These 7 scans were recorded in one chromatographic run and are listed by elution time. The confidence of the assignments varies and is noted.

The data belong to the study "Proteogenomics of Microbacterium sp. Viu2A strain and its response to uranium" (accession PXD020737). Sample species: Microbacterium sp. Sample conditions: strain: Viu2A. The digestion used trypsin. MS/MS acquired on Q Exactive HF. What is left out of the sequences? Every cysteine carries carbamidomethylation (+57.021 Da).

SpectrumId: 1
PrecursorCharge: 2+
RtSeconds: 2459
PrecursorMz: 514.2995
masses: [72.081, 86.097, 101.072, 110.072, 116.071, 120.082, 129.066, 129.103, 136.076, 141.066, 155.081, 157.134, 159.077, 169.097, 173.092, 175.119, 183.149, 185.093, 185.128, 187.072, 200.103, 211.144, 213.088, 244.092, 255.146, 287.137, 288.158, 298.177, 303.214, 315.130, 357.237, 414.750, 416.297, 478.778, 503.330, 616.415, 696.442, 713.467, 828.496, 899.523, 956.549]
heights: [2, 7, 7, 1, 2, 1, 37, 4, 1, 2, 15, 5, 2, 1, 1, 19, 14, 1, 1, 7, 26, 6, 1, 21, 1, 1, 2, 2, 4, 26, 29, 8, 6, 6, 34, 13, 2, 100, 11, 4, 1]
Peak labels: none made
Best candidate: unknown

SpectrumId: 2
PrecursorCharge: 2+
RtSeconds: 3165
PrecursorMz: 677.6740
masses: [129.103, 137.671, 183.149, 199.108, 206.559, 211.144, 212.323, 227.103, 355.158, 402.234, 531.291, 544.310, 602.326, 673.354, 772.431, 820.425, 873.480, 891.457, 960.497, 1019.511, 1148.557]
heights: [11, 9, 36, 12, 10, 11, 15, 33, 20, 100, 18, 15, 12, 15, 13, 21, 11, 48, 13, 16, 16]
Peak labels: none made
Best candidate: unidentified

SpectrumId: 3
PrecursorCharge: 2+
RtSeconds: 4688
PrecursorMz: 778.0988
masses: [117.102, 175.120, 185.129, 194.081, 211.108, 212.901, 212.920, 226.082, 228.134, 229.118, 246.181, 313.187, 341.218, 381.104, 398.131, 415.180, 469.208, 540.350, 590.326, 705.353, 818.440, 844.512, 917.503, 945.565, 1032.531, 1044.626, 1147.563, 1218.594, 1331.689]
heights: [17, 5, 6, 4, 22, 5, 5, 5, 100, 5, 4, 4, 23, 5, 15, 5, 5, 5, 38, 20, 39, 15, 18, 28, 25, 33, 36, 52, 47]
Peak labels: none made
Best candidate: no confident match

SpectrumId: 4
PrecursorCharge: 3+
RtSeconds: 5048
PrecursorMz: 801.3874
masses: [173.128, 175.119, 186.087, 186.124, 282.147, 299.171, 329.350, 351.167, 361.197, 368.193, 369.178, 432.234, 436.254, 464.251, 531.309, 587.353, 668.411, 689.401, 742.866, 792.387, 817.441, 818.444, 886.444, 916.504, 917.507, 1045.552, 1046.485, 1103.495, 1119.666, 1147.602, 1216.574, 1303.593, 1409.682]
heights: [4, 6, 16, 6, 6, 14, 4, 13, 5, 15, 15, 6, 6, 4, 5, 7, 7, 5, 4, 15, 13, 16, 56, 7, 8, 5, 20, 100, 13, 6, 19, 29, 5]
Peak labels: none made
Best candidate: no peptide assigned
Some peaks fit a peptide that may have been co-isolated: QGLSIGCPEEVAWR (2+, m/z 801.39): 175.119 = y1 | 186.087 = b2 | 299.171 = b3 | 361.197 = y2 | 432.234 = y3 | 886.444 = y7 | 1103.495 = y9 | 1216.574 = y10

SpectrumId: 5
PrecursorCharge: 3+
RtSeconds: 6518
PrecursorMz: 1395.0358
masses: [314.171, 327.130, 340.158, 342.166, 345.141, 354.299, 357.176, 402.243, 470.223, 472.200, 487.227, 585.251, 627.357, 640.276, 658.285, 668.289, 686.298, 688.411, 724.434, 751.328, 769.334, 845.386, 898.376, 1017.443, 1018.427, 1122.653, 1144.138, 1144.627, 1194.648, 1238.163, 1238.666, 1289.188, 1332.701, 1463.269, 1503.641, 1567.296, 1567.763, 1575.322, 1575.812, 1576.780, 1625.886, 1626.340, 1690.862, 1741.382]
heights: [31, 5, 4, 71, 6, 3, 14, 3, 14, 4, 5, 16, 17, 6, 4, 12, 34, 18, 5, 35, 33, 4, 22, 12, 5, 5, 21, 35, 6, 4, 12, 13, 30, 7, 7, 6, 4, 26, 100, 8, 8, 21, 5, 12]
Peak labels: none made
Best candidate: no reliable match

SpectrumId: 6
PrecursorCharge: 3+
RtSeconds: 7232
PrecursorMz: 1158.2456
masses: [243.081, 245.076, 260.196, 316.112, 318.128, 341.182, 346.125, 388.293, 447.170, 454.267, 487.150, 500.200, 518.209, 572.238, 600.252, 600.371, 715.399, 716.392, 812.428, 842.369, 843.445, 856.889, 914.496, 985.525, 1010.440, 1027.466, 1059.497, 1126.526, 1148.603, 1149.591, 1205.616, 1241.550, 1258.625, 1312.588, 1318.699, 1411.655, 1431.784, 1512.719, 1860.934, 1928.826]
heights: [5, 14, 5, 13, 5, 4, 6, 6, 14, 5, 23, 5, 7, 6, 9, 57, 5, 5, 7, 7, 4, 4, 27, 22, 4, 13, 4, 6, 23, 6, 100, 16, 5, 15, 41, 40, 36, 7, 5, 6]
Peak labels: none made
Best candidate: no peptide assigned

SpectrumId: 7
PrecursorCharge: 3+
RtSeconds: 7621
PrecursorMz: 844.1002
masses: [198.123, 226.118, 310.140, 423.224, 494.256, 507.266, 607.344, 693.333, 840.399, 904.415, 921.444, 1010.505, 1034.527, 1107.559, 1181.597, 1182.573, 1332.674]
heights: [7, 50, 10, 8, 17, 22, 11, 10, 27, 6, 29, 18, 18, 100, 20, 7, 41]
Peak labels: none made
Best candidate: no confident match